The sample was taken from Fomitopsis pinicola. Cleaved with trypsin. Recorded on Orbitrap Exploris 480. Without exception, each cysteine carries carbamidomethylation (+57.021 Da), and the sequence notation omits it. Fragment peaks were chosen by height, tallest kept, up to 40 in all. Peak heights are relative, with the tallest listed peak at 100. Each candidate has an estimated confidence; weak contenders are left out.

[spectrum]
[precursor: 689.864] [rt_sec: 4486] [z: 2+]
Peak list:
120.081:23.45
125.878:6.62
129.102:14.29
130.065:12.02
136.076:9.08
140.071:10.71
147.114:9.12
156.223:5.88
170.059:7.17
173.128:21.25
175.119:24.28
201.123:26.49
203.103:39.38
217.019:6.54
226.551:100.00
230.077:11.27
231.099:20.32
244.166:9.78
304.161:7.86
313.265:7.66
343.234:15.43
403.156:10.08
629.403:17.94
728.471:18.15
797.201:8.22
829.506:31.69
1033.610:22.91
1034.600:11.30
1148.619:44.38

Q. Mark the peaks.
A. 175.119 = y1; 304.161 = y2; 629.403 = y5; 728.471 = y6; 829.506 = y7; 1033.610 = y9; 1148.619 = y10; 231.099 = b2; 203.103 = a2; 173.128 = TV-CO internal; 201.123 = TV internal; 120.081 = imm F

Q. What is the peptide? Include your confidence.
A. TEDGFTVILVER
Assignment confidence: very strong, 99%

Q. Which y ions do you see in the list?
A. y1, y2, y5, y6, y7, y9 and y10.

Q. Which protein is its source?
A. Acyl-CoA dehydrogenase (DAEQUDRAFT_749081, A0A165TAR7, Daedalea quercina), residues 303 to 314; number of other genes with the same peptide: 1.